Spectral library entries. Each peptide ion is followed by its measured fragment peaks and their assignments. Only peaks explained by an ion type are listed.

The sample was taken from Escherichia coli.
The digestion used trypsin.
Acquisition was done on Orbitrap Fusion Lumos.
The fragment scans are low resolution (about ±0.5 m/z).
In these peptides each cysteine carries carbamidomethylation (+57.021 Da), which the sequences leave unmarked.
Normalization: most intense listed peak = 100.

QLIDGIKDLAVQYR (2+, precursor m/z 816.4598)
1390.65;24 [y12] | 1163.73;15 [y10+i] | 1162.71;49 [y10] | 993.50;21 [y8+i] | 992.47;40 [y8] |
865.34;12 [y7+i] | 864.38;47 [y7] | 749.37;97 [y6] | 636.32;29 [y5] | 565.21;15 [y4] |
466.16;19 [y3] | 452.13;12 [b4-H2O] | 449.17;15 [y3-NH3] | 338.24;28 [b3-NH3 or y2] | 337.18;11 [b3-H2O] |
242.15;34 [b2] | 224.15;22 [b2-H2O] | 214.20;100 [a2] | 175.03;50 [y1] | 158.09;30 [y1-NH3] |
157.05;12 [y1-H2O] | 136.06;30 [immonium Y]
Chance of being right: 0.99

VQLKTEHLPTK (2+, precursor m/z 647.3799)
1066.48;13 [y9] | 954.55;14 [y8+i] | 953.48;35 [y8] | 595.26;18 [y5] | 458.21;11 [y4] |
440.25;15 [y4-H2O] | 341.23;83 [b3] | 323.21;24 [b3-H2O] | 313.22;96 [a3] | 228.12;87 [b2] |
210.16;100 [b2-H2O] | 200.13;22 [a2] | 147.02;17 [y1] | 129.10;64 [y1-H2O]
Chance of being right: 0.98

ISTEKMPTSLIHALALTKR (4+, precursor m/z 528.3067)
910.60;63 [y8+i] | 909.50;86 [y8] | 776.35;23 [y14(2+)] | 773.35;36 [y7+i] | 772.48;100 [y7] |
710.86;25 [y13(2+)] | 702.41;47 [y6+i] | 701.46;94 [y6] | 588.36;53 [y5] | 517.33;23 [y4] |
512.11;49 [y9(2+)] | 455.32;65 [y8(2+)] | 302.22;32 [b3] | 284.15;40 [b3-H2O] | 201.19;24 [b2] |
175.12;96 [y1] | 173.19;54 [a2] | 157.11;36 [y1-H2O]
Chance of being right: 0.99